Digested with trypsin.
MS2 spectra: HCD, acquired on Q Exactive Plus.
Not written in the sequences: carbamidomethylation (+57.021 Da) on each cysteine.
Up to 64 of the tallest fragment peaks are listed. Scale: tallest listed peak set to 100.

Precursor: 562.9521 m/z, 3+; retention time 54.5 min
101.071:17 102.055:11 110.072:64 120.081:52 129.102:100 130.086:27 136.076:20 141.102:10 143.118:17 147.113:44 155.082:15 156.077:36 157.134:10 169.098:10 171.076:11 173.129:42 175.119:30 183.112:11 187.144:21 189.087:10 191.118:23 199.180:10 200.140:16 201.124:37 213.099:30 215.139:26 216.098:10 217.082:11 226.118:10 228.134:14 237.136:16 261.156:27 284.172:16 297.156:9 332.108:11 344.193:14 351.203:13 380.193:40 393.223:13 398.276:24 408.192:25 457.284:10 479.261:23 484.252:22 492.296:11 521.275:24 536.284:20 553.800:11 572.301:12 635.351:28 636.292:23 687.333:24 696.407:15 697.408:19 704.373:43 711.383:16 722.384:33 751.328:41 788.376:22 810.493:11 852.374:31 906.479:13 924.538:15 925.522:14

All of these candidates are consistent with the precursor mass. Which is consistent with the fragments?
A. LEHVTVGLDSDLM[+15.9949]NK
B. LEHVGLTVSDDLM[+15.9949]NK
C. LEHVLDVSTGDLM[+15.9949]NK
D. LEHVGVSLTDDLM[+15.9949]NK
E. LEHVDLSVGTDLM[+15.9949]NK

The answer is D. Matching the b and y ions to the spectrum gives 7 for A, 9 for B, 7 for C, 11 for D and 7 for E.

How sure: firm
Labelled peaks:
  129.102 y1-H2O
  110.072 imm H
  147.113 y1
  704.373 b7-H2O
  751.328 y6
  380.193 b3
  722.384 b7
  852.374 y7
  635.351 b6
  130.086 y1-NH3
  261.156 y2
  215.139 a2
  408.192 y3
  687.333 y6-CH4SO
  521.275 y4
  479.261 b4
  788.376 y7-CH4SO
  536.284 b5
  344.193 y3-CH4SO
  393.223 internal HVGV
  572.301 y5-CH4SO
  332.108 internal TDD
  102.055 imm E